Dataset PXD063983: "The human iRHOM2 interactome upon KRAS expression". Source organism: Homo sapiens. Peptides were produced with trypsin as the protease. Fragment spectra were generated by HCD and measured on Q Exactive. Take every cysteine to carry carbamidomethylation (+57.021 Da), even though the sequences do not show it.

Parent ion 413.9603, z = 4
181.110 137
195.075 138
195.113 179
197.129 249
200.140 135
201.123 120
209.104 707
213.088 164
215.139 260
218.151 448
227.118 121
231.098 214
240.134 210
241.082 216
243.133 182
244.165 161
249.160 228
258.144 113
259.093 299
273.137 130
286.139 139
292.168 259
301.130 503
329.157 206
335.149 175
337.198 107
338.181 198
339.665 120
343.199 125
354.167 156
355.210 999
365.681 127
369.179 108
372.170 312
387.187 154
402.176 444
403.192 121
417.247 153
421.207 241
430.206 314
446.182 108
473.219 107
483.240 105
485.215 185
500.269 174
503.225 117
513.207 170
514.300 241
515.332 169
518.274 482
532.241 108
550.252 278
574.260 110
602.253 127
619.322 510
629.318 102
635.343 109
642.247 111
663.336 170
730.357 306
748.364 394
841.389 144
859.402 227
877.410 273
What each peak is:
y2-H2O: 200.140
y2-NH3: 201.123
y2: 218.151
a2: 249.160
y3-H2O: 337.198
y3-NH3: 338.181
y3: 355.210
y6-H2O²⁺: 365.681
int(KEE-H2O): 369.179
int(YHA): 372.170
int(KEE): 387.187
int(TYH): 402.176
int(YKE): 421.207
y7-H2O²⁺: 430.206
int(TYHA): 473.219
int(KEEL): 500.269
y4: 518.274
int(YKEE): 550.252
y5: 619.322
a5: 635.343
b5: 663.336
y6-H2O: 730.357
y6: 748.364
y7-H2O: 859.402
y7: 877.410
Peptide: LYKEELEQ[Deamidated]TYHAK
Certainty: 99%
Modifications: deamidation on Q8; Precursor mass error: +1.7 ppm; Intensity explained: 49%; Protein match: Lamin-B1 (LMNB1, P20700); Protein positions: 259-271; Order not shown by the fragments: L1-E5, A12-K13